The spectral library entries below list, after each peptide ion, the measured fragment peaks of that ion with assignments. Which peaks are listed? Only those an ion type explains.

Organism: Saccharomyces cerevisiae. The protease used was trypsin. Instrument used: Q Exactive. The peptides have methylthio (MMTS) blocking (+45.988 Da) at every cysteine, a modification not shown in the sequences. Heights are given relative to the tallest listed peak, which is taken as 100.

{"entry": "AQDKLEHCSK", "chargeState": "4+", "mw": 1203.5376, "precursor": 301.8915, "mz": [84.04,84.08,86.10,102.05,110.07,129.10,130.09,147.11,183.07,200.10,234.14,316.12,381.67,383.14,520.20], "intensity": [26,59,100,7,34,55,13,19,2,2,4,3,7,17,9], "ann": ["E-H2O immonium","K-NH3 immonium","L/I immonium","E immonium","H immonium","y1-H2O","y1-NH3","y1","y3-H2O++","b2","y2","y5-H2O++","y6++","y3","y4"]}
Probability: 99%

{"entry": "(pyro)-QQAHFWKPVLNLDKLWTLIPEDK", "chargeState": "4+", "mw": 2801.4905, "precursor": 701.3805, "mz": [197.13,199.11,200.14,215.14,227.10,228.13,240.10,244.13,262.14,310.21,342.13,373.17,383.20,391.18,401.21,420.20,448.19,470.22,488.23,503.74,553.28,583.30,595.26,601.32,652.36,714.40,753.34,780.90,781.33,815.45,849.48,901.48,901.98,909.43,947.53,983.53,1001.52,1105.55,1114.61,1218.65,1560.78], "intensity": [11,3,2,7,8,5,5,6,32,6,15,5,2,2,2,13,27,9,100,6,2,2,26,15,3,13,9,3,20,24,3,2,2,12,2,2,12,2,3,2,2], "ann": ["internal-PV","internal-PE-CO","internal-LN-CO","internal-TL","internal-PE","internal-LN","b2","y2-H2O","y2","internal-PVL","internal-PED","y3-H2O","internal-LWT-H2O","y3","internal-LWT","a4","b4","y4-H2O","y4","b8++","b9++","y5-H2O","b5","y5","internal-PVLNLD","y6","a6","b13++","b6","y7","y14++","b15++","b15++ iso1","b7","y16++","y8-H2O","y8","b9","y9","b10","b13"]}
Probability: 99%

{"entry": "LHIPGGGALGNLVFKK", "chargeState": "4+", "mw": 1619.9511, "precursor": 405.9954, "mz": [120.08,129.10,130.09,147.11,172.07,185.16,200.14,213.16,223.16,228.13,251.15,275.21,276.17,285.16,364.23,384.22,403.25,422.27,459.79,518.31,521.34,632.35,634.42,703.39,748.47,805.49,918.58], "intensity": [59,69,26,47,28,16,5,15,7,7,100,20,26,26,97,4,23,42,9,8,32,19,20,16,15,39,6], "ann": ["F immonium","y1-H2O","y1-NH3","y1","internal-GN","internal-LV-CO","internal-NL-CO","internal-LV","a2","internal-NL","b2","y2","internal-FK","internal-LGN","b3","internal-GNLV","y7++","y3","y8++","b5","y4","b7","y5","b8","y6","y7","y8"]}
Probability: 99%

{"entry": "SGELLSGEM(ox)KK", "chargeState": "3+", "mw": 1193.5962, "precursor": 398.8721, "mz": [84.04,84.08,86.10,102.05,117.07,129.10,130.09,145.06,147.11,257.20,274.10,275.21,300.15,348.17,404.71,544.31,608.30,631.34,695.34,744.42,808.42], "intensity": [11,49,74,19,18,100,20,22,32,10,14,33,12,8,8,6,11,19,34,8,14], "ann": ["E-H2O immonium","K-NH3 immonium","L/I immonium","E immonium","a2","y1-H2O","y1-NH3","b2","y1","y2-H2O","b3","y2","internal-GEL","y6++","y7++","y5-CH4SO","y5","y6-CH4SO","y6","y7-CH4SO","y7"]}
Probability: 99%